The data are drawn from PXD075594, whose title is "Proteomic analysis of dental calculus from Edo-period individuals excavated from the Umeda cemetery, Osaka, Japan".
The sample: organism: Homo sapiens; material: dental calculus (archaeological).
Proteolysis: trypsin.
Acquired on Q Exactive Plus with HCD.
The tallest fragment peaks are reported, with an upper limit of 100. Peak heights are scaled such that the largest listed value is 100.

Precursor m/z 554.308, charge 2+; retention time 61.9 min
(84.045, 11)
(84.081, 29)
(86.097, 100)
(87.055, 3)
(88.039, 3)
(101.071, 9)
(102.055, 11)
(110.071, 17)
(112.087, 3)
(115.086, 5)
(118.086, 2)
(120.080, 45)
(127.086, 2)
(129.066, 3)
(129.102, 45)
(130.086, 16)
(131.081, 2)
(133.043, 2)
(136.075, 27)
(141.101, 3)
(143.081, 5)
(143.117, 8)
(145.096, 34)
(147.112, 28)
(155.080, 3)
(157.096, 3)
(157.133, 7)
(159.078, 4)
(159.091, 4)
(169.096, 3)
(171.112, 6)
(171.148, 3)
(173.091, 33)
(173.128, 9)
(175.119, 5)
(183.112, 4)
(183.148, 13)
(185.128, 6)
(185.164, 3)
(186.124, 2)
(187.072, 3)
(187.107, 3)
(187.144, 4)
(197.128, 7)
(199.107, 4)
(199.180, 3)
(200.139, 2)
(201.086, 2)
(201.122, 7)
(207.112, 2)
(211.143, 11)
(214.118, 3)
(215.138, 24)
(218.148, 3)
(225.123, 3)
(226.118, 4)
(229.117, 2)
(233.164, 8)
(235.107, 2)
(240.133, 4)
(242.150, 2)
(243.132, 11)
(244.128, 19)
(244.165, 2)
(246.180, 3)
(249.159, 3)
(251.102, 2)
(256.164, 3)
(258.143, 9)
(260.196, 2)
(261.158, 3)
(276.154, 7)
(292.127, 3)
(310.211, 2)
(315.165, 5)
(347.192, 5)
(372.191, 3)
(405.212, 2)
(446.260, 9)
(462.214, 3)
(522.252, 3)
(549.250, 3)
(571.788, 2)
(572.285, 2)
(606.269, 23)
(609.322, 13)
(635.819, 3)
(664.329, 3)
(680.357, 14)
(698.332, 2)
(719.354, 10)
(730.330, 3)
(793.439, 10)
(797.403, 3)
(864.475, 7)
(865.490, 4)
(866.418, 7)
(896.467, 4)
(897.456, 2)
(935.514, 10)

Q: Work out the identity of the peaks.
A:
y1	147.11
y2	276.15
y4	446.26
y5	609.32
y6	680.36
y7	793.44
y8	864.48
y9	935.51
b2	173.09
b3	244.13
b4	315.17
y1-H2O	129.10
y1-NH3	130.09
y2-H2O	258.14
b2-H2O	155.08
b3-H2O	226.12
a2	145.10
AA-CO internal	115.09
AA internal	143.08
GL-CO internal	143.12
AL-CO internal	157.13
GL internal	171.11
AL internal	185.13
AY-CO internal	207.11
AAA internal	214.12
LE-CO internal	215.14
LE-H2O internal	225.12
AY internal	235.11
LE internal	243.13
AAL internal	256.16
AYG internal	292.13
LAYG internal	405.21
imm. E-H2O	84.05
imm. K-NH3	84.08
imm. L/I	86.10
imm. E	102.06
imm. Y	136.08

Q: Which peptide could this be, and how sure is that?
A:
- TAAALAYGLEK (confidence 99%)

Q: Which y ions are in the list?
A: y1, y2, y4, y5, y6, y7, y8 and y9.